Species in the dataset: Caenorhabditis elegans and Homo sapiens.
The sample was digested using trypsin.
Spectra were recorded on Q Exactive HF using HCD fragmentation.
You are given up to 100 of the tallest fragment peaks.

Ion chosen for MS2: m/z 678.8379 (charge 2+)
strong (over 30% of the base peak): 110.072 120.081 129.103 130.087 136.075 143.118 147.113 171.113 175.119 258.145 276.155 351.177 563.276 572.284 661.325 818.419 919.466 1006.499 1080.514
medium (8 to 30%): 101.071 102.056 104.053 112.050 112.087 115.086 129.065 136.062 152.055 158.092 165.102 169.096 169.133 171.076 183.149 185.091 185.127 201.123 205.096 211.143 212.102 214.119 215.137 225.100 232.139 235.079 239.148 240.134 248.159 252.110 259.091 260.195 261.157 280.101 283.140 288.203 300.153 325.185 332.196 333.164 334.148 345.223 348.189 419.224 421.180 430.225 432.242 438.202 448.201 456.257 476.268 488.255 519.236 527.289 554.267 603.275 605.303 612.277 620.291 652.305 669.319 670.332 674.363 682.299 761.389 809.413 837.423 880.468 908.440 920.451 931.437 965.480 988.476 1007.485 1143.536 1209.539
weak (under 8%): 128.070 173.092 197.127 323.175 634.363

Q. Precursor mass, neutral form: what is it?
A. 1355.661 Da, the result of (m/z minus 1.00728) times 2.

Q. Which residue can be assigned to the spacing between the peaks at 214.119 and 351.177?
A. Taking the difference yields 137.058, in agreement with histidine (H), residue mass 137.059.

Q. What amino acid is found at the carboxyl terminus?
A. R, that is, arginine.

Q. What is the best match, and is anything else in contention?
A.
1. VNHSTGGVEMLGR (confident)

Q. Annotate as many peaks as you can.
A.
175.119: y(1)
232.139: y(2)
345.223: y(3)
476.268: y(4)
605.303: y(5)
761.389: y(7)
818.419: y(8)
919.466: y(9)
1006.499: y(10)
1143.536: y(11)
572.284: y(11)++
214.119: b(2)
351.177: b(3)
438.202: b(4)
563.276: b(11)++
158.092: y(1)-NH3
988.476: y(10)-H2O
620.291: y(12)-H2O++
333.164: b(3)-H2O
334.148: b(3)-NH3
421.180: b(4)-NH3
554.267: b(11)-H2O++
670.332: p-NH3++
102.056: imm. E
104.053: imm. M
110.072: imm. H
112.087: imm. R-NH3

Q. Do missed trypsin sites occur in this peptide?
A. It has none.

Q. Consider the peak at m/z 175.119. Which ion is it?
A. The identity of the m/z 175.119 peak is y(1): the last residue (R), charge 1+.